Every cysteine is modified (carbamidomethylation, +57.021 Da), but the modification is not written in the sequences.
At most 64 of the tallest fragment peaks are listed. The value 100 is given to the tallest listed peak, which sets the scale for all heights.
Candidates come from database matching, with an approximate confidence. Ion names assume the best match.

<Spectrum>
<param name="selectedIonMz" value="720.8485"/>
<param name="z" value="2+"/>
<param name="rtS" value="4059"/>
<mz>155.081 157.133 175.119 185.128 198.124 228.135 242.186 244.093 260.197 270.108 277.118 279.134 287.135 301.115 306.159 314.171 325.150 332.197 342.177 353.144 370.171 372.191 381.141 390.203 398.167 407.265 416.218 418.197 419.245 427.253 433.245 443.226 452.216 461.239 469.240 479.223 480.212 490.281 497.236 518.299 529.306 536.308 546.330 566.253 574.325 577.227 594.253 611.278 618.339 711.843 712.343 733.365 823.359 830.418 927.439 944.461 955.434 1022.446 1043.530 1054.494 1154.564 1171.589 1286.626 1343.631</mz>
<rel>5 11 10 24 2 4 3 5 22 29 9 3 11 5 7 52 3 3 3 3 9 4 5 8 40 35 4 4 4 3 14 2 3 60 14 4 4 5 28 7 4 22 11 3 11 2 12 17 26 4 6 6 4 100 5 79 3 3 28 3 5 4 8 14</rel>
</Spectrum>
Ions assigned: y1 at 175.12, y2 at 306.16, y3 at 419.25, y4 at 490.28, y5 at 618.34, y6 at 733.37, y7 at 830.42, y8 at 944.46, y9 at 1043.53, y10 at 1171.59, y11 at 1286.63, y12 at 1343.63, b2 at 155.08, b3 at 270.11, b4 at 398.17, b5 at 497.24, b6 at 611.28, b8 at 823.36, b10 at 1022.45, y8-NH3 at 927.44, y10-NH3 at 1154.56, b4-NH3 at 381.14, b5-H2O at 479.22, b5-NH3 at 480.21, b6-NH3 at 594.25, a4 at 370.17, a5 at 469.24, precursor-H2O^2+ at 711.84, internal AI-CO at 157.13, internal AI at 185.13, internal QV at 228.14, internal DQ at 244.09, internal GDQ at 301.12, internal QVN at 342.18, precursor-H2O^2+ isotope at 712.34
Sequences that fit:
#1 PGDQVNPDQAIMR, probability 99%
Calculated monoisotopic mass: 1439.6827 Da
Matched intensity: 63%
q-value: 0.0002
From protein: Pyruvate carboxylase c-terminal domain (pycA, O67484)
Organism: Aquifex aeolicus
Neutral mass: 1439.682 Da

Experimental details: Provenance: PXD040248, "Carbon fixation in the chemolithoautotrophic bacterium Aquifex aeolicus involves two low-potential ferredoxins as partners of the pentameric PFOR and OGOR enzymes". Sample from Aquifex aeolicus. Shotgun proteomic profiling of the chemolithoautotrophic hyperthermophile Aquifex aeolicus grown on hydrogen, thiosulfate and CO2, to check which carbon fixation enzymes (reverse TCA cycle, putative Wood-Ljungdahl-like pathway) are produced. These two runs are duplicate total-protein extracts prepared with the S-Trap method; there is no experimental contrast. The sample: strain: VF5; material: cells; medium: SME mineral medium with thiosulfate under H2/CO2; time: late exponential phase; extract: total protein extract (5% SDS), S-Trap digestion. Cleaved with trypsin. The mass spectrometer used was Q Exactive, with HCD as the fragmentation method.